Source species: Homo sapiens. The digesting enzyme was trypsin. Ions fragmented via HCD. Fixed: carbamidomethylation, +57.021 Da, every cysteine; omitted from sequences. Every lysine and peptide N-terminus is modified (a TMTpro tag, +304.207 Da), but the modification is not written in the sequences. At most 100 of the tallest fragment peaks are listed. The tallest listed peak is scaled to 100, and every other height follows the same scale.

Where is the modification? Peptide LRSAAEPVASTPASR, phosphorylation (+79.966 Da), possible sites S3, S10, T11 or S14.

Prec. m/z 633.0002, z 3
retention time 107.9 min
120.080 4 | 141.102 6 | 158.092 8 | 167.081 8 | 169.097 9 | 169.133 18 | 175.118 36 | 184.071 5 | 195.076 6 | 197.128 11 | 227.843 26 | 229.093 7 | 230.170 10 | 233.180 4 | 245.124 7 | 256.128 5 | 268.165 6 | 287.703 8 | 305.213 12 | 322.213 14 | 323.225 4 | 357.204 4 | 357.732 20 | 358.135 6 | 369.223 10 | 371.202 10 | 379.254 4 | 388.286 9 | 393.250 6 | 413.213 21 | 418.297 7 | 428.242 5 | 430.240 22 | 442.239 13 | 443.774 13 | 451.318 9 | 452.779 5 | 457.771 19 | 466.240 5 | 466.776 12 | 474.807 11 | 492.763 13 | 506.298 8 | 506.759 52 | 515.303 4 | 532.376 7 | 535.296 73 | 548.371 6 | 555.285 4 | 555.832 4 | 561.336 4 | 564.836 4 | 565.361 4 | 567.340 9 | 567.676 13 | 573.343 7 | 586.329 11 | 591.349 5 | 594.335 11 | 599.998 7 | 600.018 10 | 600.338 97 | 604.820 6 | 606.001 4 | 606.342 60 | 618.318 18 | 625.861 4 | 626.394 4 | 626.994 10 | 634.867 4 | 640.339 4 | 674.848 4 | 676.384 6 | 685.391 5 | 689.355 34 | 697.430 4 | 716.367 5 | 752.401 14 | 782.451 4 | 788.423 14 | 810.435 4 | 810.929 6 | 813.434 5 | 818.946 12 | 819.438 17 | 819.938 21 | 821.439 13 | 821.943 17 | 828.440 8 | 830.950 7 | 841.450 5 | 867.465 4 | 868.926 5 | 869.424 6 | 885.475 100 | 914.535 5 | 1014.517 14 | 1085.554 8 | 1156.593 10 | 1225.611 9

Putting the modification on S3 matches b6++ at 506.759, y7 at 689.355 and y9 at 885.475; putting it on S10 does not. What is seen for b6++ at 506.759, y7 at 689.355 and y9 at 885.475 fits S3 and does not fit T11. The ion evidence from b6++ at 506.759, y7 at 689.355 and y9 at 885.475 matches a modified S3 and not a modification on S14. It is on S3, making the peptide LRS(+79.97)AAEPVASTPASR.

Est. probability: 99%
Ion assignments: int. PA-CO at 141.10 | y1-NH3 at 158.09 | int. PA at 169.10 | int. PV-CO at 169.13 | y1 at 175.12 | int. PV at 197.13 | y2-NH3 at 245.12 | int. PAS at 256.13 | int. PVA at 268.17 | b2++ at 287.70 | whole tag at 305.21 | b3-H3PO4++ at 322.21 | b4-H3PO4++ at 357.73 | b3++ at 371.20 | b5-H3PO4++ at 393.25 | y4-NH3 at 413.21 | b1 at 418.30 | y4 at 430.24 | b5++ at 442.24 | b6-H3PO4++ at 457.77 | b7-H3PO4++ at 506.30 | b6++ at 506.76 | b7++ at 555.29 | b8-H3PO4++ at 555.83 | b9-H3PO4++ at 591.35 | prec-H3PO4+++ at 600.34 | b8++ at 604.82 | y6 at 618.32 | prec-H2O+++ at 626.99 | b10-H3PO4++ at 634.87 | b9++ at 640.34 | b10-H2O++ at 674.85 | b11-H3PO4++ at 685.39 | y7 at 689.36 | y8 at 788.42 | y9-H2O at 867.47 | y9 at 885.48 | b6-H3PO4 at 914.54 | y10 at 1014.52 | y11 at 1085.55 | y12 at 1156.59 | y13-H3PO4 at 1225.61